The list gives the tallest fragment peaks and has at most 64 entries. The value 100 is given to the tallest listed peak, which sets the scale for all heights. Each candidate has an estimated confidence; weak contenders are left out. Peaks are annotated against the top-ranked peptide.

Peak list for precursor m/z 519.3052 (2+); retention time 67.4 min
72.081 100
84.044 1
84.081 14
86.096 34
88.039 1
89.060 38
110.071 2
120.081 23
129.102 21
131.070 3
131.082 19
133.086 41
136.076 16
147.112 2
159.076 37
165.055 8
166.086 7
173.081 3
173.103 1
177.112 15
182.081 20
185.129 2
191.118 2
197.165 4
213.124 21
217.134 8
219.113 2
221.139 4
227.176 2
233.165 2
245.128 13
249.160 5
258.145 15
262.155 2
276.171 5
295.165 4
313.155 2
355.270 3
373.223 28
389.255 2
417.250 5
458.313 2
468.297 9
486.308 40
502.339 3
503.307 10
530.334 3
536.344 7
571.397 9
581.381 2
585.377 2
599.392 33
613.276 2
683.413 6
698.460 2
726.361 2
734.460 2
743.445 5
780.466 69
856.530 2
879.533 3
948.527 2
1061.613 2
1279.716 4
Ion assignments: y1 182.081; y2 295.165; y4 536.344; y5 683.413; y6 780.466; y7 879.533; b2 159.076; b3 258.145; b7 743.445; b8 856.530; a2 131.082; int. PF-CO 217.134; int. IL 227.176; int. PF 245.128; int. FK 276.171; int. KIL 355.270; int. PFK 373.223; int. FKI 389.255; int. PFKI 486.308; int. FKIL 502.339; int. PFKIL 599.392; imm V 72.081; imm K-NH3 84.081; imm L/I 86.096; imm F 120.081; imm Y 136.076
Candidate: SAVPFKILY
Probability correct: 99%
Modifications: none
Intensity explained: 67%
Bond coverage: 6 of 8
Protein match: Receptor-type tyrosine-protein phosphatase F (PTPRF, P10586)
Protein's organism: Homo sapiens
Observed mass: 1036.596 Da

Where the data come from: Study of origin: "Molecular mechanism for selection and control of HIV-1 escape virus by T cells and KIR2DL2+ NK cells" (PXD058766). Species listed for the study: Homo sapiens and Human immunodeficiency virus 1. The sample: strain: CD4.221-C*12:02; material: B lymphoblastoid cells; treatment: HIV-1 NL4-3 PolV472A infection; genotype: virus Pol V472A mutant; time: 3 days post infection; extract: HLA class I peptides (W6/32 immunoprecipitation); fraction: even fraction pool. A protease was not used on the sample before the peptides were measured. MS used: Q Exactive HF.